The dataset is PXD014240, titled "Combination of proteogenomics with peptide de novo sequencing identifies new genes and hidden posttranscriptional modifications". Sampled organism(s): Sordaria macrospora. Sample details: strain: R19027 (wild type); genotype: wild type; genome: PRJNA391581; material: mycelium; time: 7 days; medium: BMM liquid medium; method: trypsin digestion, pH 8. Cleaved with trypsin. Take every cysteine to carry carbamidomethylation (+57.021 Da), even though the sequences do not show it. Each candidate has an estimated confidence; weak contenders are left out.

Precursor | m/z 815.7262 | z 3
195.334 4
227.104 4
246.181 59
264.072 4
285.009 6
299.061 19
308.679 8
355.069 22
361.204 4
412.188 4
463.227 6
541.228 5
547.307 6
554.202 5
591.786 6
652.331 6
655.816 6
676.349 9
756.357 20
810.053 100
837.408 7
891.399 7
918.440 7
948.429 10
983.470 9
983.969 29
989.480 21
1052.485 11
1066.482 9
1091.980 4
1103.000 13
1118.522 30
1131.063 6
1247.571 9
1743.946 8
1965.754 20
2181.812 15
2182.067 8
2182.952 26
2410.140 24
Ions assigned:
246.181 y2
361.204 y3
547.307 y5
676.349 y6
918.440 y8
989.480 y9
1118.522 y10
1247.571 y11
1066.482 y19++
412.188 b4-NH3
541.228 b5-NH3
756.357 b7-NH3
1052.485 b10-H2O
655.816 b12-NH3++
2182.952 b20-NH3
1091.980 b20-NH3++
810.053 parent-NH3+++
Best candidate: QGKDESKPEAKEEANQESVDVK
Match confidence: probable, 90%
Formula: C100H165N29O42; Calculated mass: 2444.1667 Da; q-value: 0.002; From protein: Uncharacterized protein (SMACR_08289, A0A8S8ZPF2); Organism: Sordaria macrospora; Order not fixed by the main ion series: Q1-K3, D4-K11, N15-Q16, S18-V19, V21-K22